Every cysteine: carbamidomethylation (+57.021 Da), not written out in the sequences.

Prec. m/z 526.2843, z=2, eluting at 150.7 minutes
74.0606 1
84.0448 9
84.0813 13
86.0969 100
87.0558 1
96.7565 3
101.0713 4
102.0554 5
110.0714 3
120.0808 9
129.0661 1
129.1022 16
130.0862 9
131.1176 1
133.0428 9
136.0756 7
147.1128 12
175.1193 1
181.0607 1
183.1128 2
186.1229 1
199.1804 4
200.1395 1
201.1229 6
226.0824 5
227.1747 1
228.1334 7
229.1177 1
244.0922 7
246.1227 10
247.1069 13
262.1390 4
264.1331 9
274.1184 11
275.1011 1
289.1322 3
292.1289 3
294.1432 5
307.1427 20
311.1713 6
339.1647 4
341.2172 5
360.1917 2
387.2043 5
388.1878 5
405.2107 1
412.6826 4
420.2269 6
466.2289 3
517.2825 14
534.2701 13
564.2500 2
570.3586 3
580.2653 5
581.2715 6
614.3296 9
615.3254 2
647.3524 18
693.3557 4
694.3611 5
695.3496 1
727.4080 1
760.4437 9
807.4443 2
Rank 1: QYILNLCK [very strong]
Modifications: only the fixed ones
Calculated mass: 1050.5532 Da
Precursor error: +0.8 ppm
Bonds covered: 6 of 7
Protein: T-complex protein 1 subunit delta (TRIADDRAFT_63418, B3SAB2)
Protein positions: 275-282
Stretches of unproven order: Q1-Y2
Assigned peaks: 147.1128 (y1); 307.1427 (y2); 420.2269 (y3); 534.2701 (y4); 647.3524 (y5); 760.4437 (y6); 292.1289 (b2); 405.2107 (b3); 129.1022 (y1-H2O); 130.0862 (y1-NH3); 289.1322 (y2-H2O); 274.1184 (b2-H2O); 275.1011 (b2-NH3); 387.2043 (b3-H2O); 388.1878 (b3-NH3); 614.3296 (b5-H2O); 727.4080 (b6-H2O); 101.0713 (a1); 264.1331 (a2); 517.2825 (precursor-H2O 2+); 199.1804 (int(IL-CO)); 200.1395 (int(LN-CO)); 227.1747 (int(IL)); 228.1334 (int(LN)); 341.2172 (int(ILN)); 84.0448 (imm(Q-NH3)); 84.0813 (imm(K-NH3)); 86.0969 (imm(L/I)); 87.0558 (imm(N)); 133.0428 (imm(C(cam))); 136.0756 (imm(Y))

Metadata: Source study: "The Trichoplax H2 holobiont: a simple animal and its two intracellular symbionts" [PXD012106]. The sample analysed here came from Trichoplax sp. H2. Experimental condition: material: whole animals. The enzyme used for digestion was trypsin. Which instrument and fragmentation? Q Exactive and HCD.